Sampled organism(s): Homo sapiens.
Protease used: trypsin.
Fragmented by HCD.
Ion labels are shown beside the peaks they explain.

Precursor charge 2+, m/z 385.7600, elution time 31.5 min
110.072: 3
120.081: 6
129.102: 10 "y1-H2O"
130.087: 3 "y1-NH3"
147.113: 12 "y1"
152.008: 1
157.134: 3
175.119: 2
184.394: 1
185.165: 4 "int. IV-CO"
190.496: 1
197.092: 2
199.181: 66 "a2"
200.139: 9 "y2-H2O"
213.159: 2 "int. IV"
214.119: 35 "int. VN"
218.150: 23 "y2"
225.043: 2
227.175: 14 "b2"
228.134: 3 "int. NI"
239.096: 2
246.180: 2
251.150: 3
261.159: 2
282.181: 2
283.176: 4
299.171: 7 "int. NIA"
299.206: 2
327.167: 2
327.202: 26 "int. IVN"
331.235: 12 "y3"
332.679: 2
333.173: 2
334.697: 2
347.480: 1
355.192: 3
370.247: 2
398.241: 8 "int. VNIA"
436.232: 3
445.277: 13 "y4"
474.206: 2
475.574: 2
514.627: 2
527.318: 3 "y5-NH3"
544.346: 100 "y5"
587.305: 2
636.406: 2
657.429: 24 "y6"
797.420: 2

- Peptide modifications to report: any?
  Modifications to report: none.

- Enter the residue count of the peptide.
  Residues: 7.

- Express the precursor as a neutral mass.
  769.505 Da, calculated as (m/z − 1.00728) × 2.

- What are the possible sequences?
    LIVNIAK, near certain